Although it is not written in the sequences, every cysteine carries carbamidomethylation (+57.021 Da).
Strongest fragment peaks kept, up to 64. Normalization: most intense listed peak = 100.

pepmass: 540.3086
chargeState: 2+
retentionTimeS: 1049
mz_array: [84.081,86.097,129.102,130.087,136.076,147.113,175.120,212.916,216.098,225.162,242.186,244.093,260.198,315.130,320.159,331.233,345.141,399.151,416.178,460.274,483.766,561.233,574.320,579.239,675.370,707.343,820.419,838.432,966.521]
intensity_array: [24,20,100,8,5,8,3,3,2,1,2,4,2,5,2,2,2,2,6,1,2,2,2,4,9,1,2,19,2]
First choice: IKYTNEAIK, probability 99%
Error: +0.4 ppm | Bonds covered: 8 of 8 | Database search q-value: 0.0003 | Protein: ATP-dependent Clp protease ATP-binding subunit ClpA (SAMN04488557_0959, A0A1I7N0T6) | Location: 378-386 | Observed mass: 1078.603 Da | Order not shown by the fragments: none
Peak assignments: Imm-K-NH3 84.081; Imm-L/I 86.097; y1-H2O 129.102; y1-NH3 130.087; Imm-Y 136.076; y1 147.113; b2-NH3 225.162; b2 242.186; y2 260.198; internal NEA 315.130; y3 331.233; internal TNE 345.141; internal TNEA 416.178; y4 460.274; y8 2+ 483.766; y5 574.320; y6 675.370; b7 820.419; y7 838.432; y8 966.521

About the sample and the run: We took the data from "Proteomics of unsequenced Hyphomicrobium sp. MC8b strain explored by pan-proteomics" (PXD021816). Species sampled: Hyphomicrobium sp. MC8b. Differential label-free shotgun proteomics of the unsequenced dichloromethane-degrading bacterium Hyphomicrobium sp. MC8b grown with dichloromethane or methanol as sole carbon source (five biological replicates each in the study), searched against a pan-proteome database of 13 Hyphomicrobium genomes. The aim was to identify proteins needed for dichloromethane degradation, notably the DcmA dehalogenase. Cleaved with trypsin. Data were collected on Q Exactive HF.